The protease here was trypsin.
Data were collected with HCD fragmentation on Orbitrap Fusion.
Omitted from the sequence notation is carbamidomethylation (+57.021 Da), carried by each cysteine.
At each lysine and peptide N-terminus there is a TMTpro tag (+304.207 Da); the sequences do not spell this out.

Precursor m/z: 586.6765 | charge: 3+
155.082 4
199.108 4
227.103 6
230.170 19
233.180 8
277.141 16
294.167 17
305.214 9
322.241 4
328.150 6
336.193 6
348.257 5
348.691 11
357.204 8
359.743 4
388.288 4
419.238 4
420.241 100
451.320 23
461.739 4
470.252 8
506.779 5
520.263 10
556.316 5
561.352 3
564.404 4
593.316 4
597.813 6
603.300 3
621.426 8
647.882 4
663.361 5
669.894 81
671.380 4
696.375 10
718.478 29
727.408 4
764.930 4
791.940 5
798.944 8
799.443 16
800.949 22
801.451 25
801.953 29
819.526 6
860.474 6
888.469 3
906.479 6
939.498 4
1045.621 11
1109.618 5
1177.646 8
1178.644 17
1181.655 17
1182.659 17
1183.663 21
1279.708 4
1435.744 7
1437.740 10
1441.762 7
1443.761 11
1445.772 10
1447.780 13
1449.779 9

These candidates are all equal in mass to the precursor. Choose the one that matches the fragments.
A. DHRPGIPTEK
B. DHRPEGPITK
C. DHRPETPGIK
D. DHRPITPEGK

(C)
Matched b and y ions stand at 6 for A, 8 for B, 13 for C and 5 for D.

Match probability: 99%
Peak assignments:
451.32 y1
564.40 y2
621.43 y3
718.48 y4
359.74 y4^2+
819.53 y5
1045.62 y7
669.89 y9^2+
420.24 b1
357.20 b3^2+
939.50 b5
470.25 b5^2+
597.81 b8^2+
696.38 b3-NH3
348.69 b3-NH3^2+
461.74 b5-NH3^2+
155.08 internal PG
199.11 internal TP
227.10 internal PE
294.17 internal HR
328.15 internal PET
520.26 internal HRPE
305.21 cleaved tag